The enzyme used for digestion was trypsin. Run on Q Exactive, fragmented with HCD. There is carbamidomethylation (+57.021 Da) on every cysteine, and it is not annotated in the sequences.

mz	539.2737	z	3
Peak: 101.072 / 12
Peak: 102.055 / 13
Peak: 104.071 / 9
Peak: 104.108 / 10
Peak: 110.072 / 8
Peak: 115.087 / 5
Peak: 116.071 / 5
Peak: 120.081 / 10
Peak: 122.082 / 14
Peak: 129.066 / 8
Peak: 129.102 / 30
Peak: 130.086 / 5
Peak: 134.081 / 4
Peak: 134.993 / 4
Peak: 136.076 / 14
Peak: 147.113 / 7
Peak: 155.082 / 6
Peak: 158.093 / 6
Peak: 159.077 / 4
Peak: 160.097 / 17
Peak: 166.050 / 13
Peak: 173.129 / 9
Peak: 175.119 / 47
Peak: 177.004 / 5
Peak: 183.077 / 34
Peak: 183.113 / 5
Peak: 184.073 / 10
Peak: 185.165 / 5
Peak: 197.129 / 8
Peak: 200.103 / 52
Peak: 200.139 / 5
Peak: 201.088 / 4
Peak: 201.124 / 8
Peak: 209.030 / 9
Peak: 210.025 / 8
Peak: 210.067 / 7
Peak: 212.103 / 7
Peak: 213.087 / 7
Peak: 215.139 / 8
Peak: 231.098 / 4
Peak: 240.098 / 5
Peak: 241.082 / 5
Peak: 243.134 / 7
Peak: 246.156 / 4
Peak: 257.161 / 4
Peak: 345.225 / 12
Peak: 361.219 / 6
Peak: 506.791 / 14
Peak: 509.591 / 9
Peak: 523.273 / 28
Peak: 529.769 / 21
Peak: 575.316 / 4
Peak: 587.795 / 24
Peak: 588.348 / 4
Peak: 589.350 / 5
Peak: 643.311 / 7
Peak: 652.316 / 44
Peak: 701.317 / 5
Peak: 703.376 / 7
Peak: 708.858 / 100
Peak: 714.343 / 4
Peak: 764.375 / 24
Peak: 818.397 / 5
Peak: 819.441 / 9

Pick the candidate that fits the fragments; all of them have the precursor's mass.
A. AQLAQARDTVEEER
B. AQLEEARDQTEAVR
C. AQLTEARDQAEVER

B

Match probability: 99%
Fragment ions:
- 101.072: immonium Q
- 102.055: immonium E
- 158.093: y1-NH3+
- 175.119: y1+
- 183.077: b2-NH3+
- 200.103: b2+
- 201.088: internal-EA
- 213.087: internal-TE-H2O
- 215.139: internal-LE-CO
- 231.098: internal-TE
- 243.134: internal-LE
- 257.161: y2-NH3+
- 345.225: y3+
- 523.273: y9++
- 575.316: y5+
- 587.795: y10++
- 643.311: y11-H2O++
- 652.316: y11++
- 703.376: y6+
- 708.858: y12++
- 764.375: y13-NH3++
- 818.397: y7+